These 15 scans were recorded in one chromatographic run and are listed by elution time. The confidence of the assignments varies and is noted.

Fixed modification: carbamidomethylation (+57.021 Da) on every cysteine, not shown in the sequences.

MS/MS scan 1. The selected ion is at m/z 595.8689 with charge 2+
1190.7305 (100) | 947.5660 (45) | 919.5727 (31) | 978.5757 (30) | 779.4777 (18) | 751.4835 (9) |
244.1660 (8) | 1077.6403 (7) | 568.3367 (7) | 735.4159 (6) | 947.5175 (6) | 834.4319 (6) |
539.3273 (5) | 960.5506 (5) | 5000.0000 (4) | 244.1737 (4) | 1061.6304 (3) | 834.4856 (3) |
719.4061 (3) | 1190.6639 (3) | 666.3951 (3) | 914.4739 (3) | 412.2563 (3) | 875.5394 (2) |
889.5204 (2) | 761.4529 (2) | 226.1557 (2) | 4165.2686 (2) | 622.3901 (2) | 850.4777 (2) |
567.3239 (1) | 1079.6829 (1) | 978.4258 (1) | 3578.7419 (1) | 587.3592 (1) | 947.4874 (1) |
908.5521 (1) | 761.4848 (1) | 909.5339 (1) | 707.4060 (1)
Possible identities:
#1 LVAERPLPAPK (confidence 99%)
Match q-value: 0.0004
Identified fragments:
y2	244.1660
y4	412.2563
y6	622.3901
y9	978.5757
y10	1077.6403
y10++	539.3273
b6	666.3951
b7	779.4777
b9	947.5660
y2-H2O	226.1557
y8-H2O	889.5204
a7	751.4835
a9	919.5727
precursor-NH3++	587.3592
precursor	1190.7305

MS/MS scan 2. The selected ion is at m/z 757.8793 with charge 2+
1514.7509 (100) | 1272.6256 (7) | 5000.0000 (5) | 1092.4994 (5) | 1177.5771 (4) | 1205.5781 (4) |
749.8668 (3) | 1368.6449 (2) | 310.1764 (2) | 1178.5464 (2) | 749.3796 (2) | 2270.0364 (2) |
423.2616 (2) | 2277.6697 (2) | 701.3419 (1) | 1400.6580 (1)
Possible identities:
#1 IEYREENGTIYK (confidence 90%)
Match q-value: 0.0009
Identified fragments:
y2	310.1764
y3	423.2616
y10	1272.6256
y11++	701.3419
b9	1092.4994
b10	1205.5781
b11	1368.6449
precursor	1514.7509

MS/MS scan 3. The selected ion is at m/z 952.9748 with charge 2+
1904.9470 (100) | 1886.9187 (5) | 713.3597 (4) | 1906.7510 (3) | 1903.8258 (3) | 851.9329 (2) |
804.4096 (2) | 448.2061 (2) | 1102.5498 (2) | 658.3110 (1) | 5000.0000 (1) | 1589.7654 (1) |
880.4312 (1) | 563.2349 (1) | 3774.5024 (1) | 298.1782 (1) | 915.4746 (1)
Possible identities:
#1 TTINDEKLADKIDADDK (confidence 90%)
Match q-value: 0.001
Identified fragments:
y4	448.2061
y5	563.2349
y7	804.4096
y14	1589.7654
y15++	851.9329
b8	915.4746
y6-H2O	658.3110
b3-H2O	298.1782
precursor	1904.9470

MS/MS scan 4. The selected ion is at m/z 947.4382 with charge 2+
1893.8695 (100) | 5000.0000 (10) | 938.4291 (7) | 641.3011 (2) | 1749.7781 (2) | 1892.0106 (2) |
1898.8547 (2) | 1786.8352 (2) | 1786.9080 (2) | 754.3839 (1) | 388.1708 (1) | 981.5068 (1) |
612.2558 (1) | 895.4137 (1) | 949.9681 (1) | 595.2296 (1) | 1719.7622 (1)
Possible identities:
#1 NCLSHDWNLINNEHK (confidence 90%)
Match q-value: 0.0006
From protein: MRG domain-containing protein (XAT740_LOCUS50904, A0A816CV75)
Identified fragments:
y5	641.3011
y6	754.3839
y8	981.5068
b5	612.2558
b5-NH3	595.2296
precursor-H2O++	938.4291
precursor	1893.8695

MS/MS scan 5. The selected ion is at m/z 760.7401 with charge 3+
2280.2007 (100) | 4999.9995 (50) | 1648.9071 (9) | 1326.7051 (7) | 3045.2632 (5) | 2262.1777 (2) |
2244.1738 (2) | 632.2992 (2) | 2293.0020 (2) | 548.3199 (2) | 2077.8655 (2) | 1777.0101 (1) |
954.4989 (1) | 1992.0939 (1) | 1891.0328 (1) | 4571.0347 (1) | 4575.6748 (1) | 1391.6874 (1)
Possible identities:
#1 GSGSTNKPPKPPQDEIVPIYR (confidence 90%)
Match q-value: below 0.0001
Identified fragments:
y4	548.3199
y11	1326.7051
y14	1648.9071
y15	1777.0101
y16	1891.0328
y17	1992.0939
b7	632.2992
b10	954.4989
b14	1391.6874
precursor	2280.2007

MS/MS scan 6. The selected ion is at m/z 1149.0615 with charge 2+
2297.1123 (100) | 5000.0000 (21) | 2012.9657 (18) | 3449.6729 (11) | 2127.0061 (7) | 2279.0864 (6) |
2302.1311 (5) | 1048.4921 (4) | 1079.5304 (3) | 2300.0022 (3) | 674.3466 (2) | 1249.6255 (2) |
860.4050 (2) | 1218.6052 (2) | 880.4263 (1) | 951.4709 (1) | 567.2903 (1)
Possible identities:
#1 VANPGQGQQAQAVSTADADLEAR (confidence 90%)
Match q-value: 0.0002
Identified fragments:
y6	674.3466
y8	860.4050
y10	1048.4921
y12	1218.6052
y20	2012.9657
y21	2127.0061
b6	567.2903
b9	880.4263
b10	951.4709
b11	1079.5304
b13	1249.6255
precursor	2297.1123

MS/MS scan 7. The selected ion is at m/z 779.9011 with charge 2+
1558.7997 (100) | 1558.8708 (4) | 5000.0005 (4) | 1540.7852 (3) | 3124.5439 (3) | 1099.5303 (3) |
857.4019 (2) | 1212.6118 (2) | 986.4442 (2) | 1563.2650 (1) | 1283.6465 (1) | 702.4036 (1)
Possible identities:
#1 EVDRLEDELLAEK (confidence 90%)
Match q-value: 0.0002
Identified fragments:
y6	702.4036
b7	857.4019
b8	986.4442
b9	1099.5303
b10	1212.6118
b11	1283.6465
precursor	1558.7997

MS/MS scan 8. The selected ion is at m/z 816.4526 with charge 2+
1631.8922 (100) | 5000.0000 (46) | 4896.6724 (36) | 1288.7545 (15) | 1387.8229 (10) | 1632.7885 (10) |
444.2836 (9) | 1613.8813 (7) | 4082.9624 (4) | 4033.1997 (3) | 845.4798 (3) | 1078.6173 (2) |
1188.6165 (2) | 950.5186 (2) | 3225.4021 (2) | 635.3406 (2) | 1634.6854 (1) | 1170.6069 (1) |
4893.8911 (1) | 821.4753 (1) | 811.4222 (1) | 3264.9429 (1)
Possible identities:
#1 EDVPIKEYTIPLSK (confidence 90%)
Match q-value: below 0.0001
Identified fragments:
y4	444.2836
y7	821.4753
y8	950.5186
y9	1078.6173
y11	1288.7545
y12	1387.8229
b7	811.4222
b10	1188.6165
b10-H2O	1170.6069
precursor	1631.8922

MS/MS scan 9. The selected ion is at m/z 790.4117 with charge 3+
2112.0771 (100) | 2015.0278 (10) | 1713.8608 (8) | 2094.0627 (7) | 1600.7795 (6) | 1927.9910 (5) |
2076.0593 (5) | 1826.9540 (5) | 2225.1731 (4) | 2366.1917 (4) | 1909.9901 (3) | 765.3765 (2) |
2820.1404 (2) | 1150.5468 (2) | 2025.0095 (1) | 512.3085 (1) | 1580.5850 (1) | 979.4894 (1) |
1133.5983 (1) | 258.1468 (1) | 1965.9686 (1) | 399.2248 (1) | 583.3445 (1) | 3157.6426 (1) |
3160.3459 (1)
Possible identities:
#1 SGLPSTLLAELHGNSNLETCKK (confidence 90%)
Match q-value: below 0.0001
Identified fragments:
y8	979.4894
y10	1150.5468
y13++	765.3765
y14	1600.7795
y15	1713.8608
y16	1826.9540
y17	1927.9910
y18	2015.0278
y19	2112.0771
y20	2225.1731
b3	258.1468
y17-H2O	1909.9901
y19-H2O	2094.0627
internal LPST	399.2248
internal PSTLL	512.3085
internal PSTLLA	583.3445

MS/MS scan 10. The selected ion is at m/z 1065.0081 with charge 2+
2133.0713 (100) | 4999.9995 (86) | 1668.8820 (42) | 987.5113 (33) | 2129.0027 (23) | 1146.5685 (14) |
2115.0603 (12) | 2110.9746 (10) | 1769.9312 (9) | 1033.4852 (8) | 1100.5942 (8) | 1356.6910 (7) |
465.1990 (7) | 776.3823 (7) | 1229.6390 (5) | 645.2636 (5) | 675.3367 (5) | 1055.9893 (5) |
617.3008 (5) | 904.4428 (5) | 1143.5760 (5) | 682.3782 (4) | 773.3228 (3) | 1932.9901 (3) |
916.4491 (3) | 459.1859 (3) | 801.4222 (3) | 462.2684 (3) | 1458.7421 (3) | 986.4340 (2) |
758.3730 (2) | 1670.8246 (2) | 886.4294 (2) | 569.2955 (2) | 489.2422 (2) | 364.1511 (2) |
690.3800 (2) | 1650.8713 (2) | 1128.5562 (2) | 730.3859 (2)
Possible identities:
#1 DTNQWQGGVNLDAIQNAER (confidence 90%)
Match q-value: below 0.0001
Identified fragments:
y4	489.2422
y5	617.3008
y6	730.3859
y7	801.4222
y8	916.4491
y10	1143.5760
y13	1356.6910
y15	1670.8246
b4	459.1859
b5	645.2636
b6	773.3228
b9	986.4340
precursor	2129.0027

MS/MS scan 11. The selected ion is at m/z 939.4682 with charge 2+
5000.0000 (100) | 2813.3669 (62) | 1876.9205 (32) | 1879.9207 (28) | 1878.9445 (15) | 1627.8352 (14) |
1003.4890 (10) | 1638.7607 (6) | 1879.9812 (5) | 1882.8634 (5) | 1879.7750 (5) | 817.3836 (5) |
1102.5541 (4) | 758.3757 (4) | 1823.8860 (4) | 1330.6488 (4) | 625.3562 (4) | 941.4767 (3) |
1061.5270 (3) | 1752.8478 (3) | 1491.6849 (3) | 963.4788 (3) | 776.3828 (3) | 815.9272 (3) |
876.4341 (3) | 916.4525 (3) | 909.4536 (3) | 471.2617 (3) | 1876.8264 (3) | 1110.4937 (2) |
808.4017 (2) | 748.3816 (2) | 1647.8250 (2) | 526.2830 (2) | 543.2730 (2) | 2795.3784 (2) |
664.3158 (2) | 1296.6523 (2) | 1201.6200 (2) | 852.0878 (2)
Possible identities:
#1 SYPSIEVVSVCGGDALPK (confidence 90%)
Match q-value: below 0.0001
Identified fragments:
y8	817.3836
y9	916.4525
y10	1003.4890
y11	1102.5541
y12	1201.6200
y13	1330.6488
y16	1627.8352
b7	776.3828
y5-NH3	526.2830
y11-NH3++	543.2730
b7-H2O	758.3757
a7	748.3816

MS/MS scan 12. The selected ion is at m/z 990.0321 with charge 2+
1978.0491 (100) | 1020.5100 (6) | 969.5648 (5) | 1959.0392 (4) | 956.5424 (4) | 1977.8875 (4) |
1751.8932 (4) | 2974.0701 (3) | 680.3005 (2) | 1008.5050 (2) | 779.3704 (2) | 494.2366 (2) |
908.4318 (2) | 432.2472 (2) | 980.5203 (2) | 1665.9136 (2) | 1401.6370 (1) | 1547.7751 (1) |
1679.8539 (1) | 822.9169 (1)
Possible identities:
#1 SPEHIQEQLSEAITVIGK (confidence 60%)
#2 LLFGLCFFHALAQERR with an M+1 precursor (confidence 15%)
More than one peptide fits the precursor and some of the fragments.
Identified fragments under the best match:
y15	1665.9136
b15-H2O++	822.9169
Likely also present: HDQIGEVQIPLNTVDLGK (2+), giving y4 432.2472, b4 494.2366, b6 680.3005, b7 779.3704, y9 956.5424, b9 1020.5100

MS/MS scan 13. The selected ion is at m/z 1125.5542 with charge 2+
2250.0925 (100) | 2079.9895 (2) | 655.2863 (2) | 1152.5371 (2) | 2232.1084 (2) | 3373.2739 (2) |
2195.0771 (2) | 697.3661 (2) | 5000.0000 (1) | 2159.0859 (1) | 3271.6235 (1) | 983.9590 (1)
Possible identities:
#1 GLLSYYLCKPSEALSCFNK (confidence 90%)
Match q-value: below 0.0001
Identified fragments:
y5	655.2863
y10	1152.5371
y16++	983.9590
y17	2079.9895
b6	697.3661
precursor	2250.0925

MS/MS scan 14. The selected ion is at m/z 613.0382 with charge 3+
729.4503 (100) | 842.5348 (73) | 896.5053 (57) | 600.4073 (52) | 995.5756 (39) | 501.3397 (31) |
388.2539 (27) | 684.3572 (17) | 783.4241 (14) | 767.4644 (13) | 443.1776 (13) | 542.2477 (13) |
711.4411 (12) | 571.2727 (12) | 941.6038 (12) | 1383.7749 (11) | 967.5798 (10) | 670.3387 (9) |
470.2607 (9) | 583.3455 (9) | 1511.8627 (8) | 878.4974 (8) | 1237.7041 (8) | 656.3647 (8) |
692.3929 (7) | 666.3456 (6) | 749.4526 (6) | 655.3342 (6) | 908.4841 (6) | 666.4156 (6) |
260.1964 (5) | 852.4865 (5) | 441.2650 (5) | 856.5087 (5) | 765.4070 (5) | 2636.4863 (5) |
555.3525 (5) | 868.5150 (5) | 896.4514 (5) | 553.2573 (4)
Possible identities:
#1 LVIKPDTEVIEVLGALK (confidence 50%)
#2 IVIKPDTEVIEVLGALK (confidence 50%)
These differ only by I and L, which have the same mass.
Identified fragments under the best match:
y2	260.1964
y4	388.2539
y5	501.3397
y6	600.4073
y7	729.4503
y8	842.5348
y9	941.6038
y13	1383.7749
y13++	692.3929
y14	1511.8627
b6	666.4156
b7	767.4644
b8	896.5053
b9	995.5756
b11	1237.7041
y7-H2O	711.4411
b7-H2O	749.4526
b8-H2O	878.4974
a8	868.5150
a9	967.5798
internal PDTE	443.1776
internal PDTEV	542.2477

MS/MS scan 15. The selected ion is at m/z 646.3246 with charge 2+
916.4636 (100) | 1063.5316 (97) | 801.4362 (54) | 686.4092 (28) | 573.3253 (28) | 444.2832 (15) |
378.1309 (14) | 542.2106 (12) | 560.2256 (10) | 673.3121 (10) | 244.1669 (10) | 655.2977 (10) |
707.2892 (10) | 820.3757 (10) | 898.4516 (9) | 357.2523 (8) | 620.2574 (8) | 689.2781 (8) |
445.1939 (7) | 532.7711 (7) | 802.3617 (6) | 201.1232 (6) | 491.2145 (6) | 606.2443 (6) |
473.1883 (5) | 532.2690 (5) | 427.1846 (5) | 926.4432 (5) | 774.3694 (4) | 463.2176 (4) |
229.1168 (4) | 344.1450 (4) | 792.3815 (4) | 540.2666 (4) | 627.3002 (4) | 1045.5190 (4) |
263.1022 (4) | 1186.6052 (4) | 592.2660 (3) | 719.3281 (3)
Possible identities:
#1 DLFDDLESLPK (confidence 99%)
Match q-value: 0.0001
Identified fragments:
y2	244.1669
y3	357.2523
y4	444.2832
y5	573.3253
y6	686.4092
y7	801.4362
y8	916.4636
y9	1063.5316
y9++	532.2690
b2	229.1168
b4	491.2145
b5	606.2443
b6	719.3281
y8-H2O	898.4516
y9-H2O	1045.5190
a2	201.1232
a4	463.2176
internal FD	263.1022
internal DDL	344.1450
internal FDD	378.1309
internal DLES	445.1939
internal DDLE	473.1883
y9++ M+1	532.7711

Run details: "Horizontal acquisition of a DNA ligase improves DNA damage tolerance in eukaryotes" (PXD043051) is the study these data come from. The sample derives from Adineta vaga. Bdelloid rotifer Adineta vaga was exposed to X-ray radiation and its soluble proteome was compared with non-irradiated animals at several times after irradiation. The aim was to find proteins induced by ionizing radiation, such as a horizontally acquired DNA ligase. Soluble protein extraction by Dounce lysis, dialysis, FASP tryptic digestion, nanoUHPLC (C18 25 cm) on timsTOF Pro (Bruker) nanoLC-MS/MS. The sample: material: whole animal soluble protein extract. Proteins were proteolysed with trypsin. Analysis was carried out on timsTOF Pro.